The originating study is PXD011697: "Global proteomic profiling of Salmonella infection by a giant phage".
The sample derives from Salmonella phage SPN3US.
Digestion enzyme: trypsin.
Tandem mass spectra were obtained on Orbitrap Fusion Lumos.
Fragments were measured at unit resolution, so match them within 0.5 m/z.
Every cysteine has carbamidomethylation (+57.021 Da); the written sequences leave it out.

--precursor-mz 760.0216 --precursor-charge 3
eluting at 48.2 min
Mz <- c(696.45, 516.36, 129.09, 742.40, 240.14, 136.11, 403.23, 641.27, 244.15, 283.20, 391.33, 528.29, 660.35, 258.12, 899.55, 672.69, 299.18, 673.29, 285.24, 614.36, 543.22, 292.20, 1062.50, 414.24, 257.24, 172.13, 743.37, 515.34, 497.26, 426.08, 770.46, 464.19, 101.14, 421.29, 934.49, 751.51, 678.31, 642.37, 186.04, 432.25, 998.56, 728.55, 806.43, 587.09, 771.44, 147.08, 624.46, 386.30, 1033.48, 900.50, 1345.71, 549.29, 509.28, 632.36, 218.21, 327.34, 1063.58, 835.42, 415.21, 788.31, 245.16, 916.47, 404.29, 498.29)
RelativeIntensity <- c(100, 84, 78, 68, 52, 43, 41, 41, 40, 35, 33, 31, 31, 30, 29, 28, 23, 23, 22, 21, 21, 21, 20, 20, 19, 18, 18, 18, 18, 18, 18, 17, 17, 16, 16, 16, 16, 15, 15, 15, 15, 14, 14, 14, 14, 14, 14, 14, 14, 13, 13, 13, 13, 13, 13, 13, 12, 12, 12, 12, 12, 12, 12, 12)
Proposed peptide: EKGEAYQQPGQYEEIHM[+15.9949]PK (99%)
Mods: oxidation on M17
Calculated mass: 2277.0372 Da
Matched intensity: 48%
Cleavages seen: 14 of 18
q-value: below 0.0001
Order not fixed by the main ion series: E1-K2, G3-A5, G10-Q11
Annotation:
- 147.08: y1 +K
- 244.15: y2 +P
- 391.33: y3 +M[+15.9949]
- 528.29: y4 +H
- 641.27: y5 +I
- 770.46: y6 +E
- 899.55: y7 +E
- 1062.50: y8 +Y
- 624.46: y10^2+ +GQ
- 672.69: y11^2+ +P
- 258.12: b2 +EK
- 515.34: b5 +GEA
- 678.31: b6 +Y
- 806.43: b7 +Q
- 934.49: b8 +Q
- 516.36: b9^2+ +P
- 129.09: y1-H2O
- 240.14: b2-H2O
- 497.26: b5-H2O
- 660.35: b6-H2O
- 788.31: b7-H2O
- 916.47: b8-H2O
- 136.11: immonium Y
- 642.37: y5 isotope
- 900.50: y7 isotope
- 1063.58: y8 isotope